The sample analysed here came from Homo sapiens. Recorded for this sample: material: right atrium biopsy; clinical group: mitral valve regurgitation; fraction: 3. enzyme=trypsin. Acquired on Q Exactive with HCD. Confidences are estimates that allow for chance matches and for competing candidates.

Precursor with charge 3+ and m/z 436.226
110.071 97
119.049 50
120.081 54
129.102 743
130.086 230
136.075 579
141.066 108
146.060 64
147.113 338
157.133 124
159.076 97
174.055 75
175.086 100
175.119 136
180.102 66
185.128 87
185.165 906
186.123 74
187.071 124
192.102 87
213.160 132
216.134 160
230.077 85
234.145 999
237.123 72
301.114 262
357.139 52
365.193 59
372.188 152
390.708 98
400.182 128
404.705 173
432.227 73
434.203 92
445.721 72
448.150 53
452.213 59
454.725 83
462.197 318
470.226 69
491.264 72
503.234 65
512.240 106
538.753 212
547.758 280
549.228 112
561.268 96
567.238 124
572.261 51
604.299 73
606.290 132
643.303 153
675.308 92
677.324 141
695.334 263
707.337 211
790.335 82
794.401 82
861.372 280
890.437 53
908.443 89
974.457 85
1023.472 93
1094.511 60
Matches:
1. VIADNVKDW[Dioxidation]SK	probable, 90%
Mods: dioxidation on W9; Formula: C57H91N15O20; Theoretical neutral mass: 1305.6565 Da; Explained intensity: 67%; Cleavages seen: 10 of 10; Source protein: Triosephosphate isomerase (TPI1, P60174); Location: 150-160; Protein's organism: Homo sapiens; Observed mass: 1305.656 Da; Residues whose order the peaks leave open: none
Fragment matches: 129.102 [y1-H2O], 130.086 [y1-NH3], 147.113 [y1], 157.133 [internal-IA-CO], 159.076 [internal-AD-CO], 185.128 [internal-IA], 185.165 [a2], 187.071 [internal-AD], 213.160 [b2], 216.134 [y2-H2O], 230.077 [internal-DN], 234.145 [y2], 301.114 [internal-ADN], 400.182 [internal-ADNV], 434.203 [y3-H2O], 445.721 [y7-H2O 2+], 452.213 [y3], 454.725 [y7 2+], 462.197 [internal-KDW[Dioxidation]], 503.234 [y8-H2O 2+], 512.240 [y8 2+], 538.753 [y9-H2O 2+], 547.758 [y9 2+], 549.228 [y4-H2O], 561.268 [internal-VKDW[Dioxidation]], 567.238 [y4], 572.261 [b10-NH3 2+], 604.299 [y10 2+], 677.324 [y5-H2O], 695.334 [y5], 794.401 [y6], 890.437 [y7-H2O], 908.443 [y7], 1023.472 [y8], 1094.511 [y9]